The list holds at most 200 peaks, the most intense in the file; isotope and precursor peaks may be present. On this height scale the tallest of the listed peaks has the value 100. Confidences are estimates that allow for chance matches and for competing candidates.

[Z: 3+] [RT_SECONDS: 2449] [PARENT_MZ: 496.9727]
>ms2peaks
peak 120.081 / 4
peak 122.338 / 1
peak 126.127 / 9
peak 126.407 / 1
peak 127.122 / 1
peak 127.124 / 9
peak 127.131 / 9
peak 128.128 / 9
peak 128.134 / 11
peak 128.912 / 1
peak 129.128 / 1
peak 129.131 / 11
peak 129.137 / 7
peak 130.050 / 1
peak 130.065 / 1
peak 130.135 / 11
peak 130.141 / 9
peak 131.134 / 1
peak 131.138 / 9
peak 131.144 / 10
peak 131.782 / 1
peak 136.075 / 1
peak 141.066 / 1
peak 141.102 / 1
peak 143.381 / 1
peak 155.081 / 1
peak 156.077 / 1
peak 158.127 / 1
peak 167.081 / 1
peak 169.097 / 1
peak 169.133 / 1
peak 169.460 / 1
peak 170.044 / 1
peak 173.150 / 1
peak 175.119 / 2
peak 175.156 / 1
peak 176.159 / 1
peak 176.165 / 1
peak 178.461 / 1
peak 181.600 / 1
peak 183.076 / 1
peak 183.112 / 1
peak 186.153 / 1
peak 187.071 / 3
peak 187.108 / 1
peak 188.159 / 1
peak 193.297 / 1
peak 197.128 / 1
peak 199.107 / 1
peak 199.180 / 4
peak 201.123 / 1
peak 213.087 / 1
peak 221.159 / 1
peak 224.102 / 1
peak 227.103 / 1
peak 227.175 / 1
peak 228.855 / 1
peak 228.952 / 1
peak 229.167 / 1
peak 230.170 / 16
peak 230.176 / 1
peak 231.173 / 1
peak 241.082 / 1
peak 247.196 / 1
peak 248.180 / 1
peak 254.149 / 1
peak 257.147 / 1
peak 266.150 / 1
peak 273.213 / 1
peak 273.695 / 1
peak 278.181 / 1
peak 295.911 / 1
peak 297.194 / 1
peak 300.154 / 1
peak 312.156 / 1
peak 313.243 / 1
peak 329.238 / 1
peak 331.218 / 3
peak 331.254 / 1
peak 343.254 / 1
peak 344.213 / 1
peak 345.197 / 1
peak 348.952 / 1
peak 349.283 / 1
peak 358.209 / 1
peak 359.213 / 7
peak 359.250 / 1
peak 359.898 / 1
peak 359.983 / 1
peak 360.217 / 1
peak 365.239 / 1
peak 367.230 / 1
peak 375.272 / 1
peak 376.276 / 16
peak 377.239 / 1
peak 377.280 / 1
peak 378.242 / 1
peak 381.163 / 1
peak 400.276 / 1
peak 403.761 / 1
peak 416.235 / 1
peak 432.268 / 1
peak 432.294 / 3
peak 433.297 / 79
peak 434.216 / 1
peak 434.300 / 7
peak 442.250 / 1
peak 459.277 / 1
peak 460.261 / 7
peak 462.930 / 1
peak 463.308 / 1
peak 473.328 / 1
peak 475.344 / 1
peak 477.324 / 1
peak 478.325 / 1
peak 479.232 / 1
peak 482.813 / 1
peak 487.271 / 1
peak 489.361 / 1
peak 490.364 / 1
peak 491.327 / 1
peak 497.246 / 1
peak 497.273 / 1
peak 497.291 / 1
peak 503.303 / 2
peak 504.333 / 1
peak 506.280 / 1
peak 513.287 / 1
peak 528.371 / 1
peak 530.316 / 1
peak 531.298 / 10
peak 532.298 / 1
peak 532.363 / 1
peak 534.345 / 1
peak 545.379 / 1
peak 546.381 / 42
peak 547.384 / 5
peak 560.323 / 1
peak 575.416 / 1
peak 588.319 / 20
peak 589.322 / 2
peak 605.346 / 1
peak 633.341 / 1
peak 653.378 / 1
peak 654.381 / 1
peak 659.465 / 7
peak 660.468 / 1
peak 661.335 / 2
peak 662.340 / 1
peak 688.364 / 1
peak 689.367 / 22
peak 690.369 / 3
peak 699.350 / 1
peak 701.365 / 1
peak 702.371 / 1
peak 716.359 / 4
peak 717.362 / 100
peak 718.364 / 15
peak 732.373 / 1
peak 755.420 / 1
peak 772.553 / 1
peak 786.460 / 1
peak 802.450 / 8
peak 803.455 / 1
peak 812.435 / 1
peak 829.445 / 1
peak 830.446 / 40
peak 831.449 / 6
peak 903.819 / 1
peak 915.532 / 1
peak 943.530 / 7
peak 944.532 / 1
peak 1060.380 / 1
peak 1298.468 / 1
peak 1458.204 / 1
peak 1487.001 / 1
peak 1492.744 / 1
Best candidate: [+229.1629]-ETAGELLLGK[+229.1629]
ID confidence: firm
Alternative assignments: none in contention
Modified residues: a TMT 6/10/11-plex tag on the N-terminus and a TMT 6/10/11-plex tag on K10
Molecular formula: C61[13C]8H119N13[15N]2O20
Precursor error: -0.1 ppm
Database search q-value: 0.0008
Neutral mass: 1487.896 Da
Residues whose order the peaks leave open: none
Fragment matches: b5 (717.362) | y2 (433.297) | y3 (546.381) | b6 (830.446) | a5 (689.367) | b4 (588.319) | cleaved tag (230.170) | y1 (376.276) | b5 isotope (718.364) | reporter ion (130.135) | reporter ion (128.134) | reporter ion (129.131) | reporter ion (131.144) | b3 (531.298) | reporter ion (127.131) | reporter ion (126.127) | reporter ion (131.138) | reporter ion (130.141) | reporter ion (128.128) | reporter ion (127.124) | a6 (802.450) | b7 (943.530) | b1 (359.213) | y4 (659.465) | y2 isotope (434.300) | reporter ion (129.137) | b2 (460.261) | b6 isotope (831.449) | y3 isotope (547.384) | internal LL-CO (199.180) | a5 isotope (690.369) | a1 (331.218) | internal GE (187.071) | a3 (503.303) | b4 isotope (589.322) | b2-H2O (442.250) | b5-H2O (699.350) | y1 isotope (377.280) | b3 isotope (532.298) | b6-H2O (812.435) | cleaved tag isotope (231.173) | a2 (432.268) | a7 (915.532) | a4 (560.323) | y4 isotope (660.468) | b3-H2O (513.287) | b7 isotope (944.532) | a6 isotope (803.455) | reporter ion (129.128) | internal LL (227.175) | y3++ (273.695) | y3-H2O (528.371) | y5 (772.553) | y1-NH3 (359.250) | reporter ion (127.122) | internal GEL (300.154) | reporter ion (131.134)

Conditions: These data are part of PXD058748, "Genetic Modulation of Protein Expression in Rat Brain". Sample organism: Rattus norvegicus. The sample: material: whole brain. Proteins were digested with trypsin. The peptide ions were fragmented by HCD; the mass spectrometer was Orbitrap Fusion.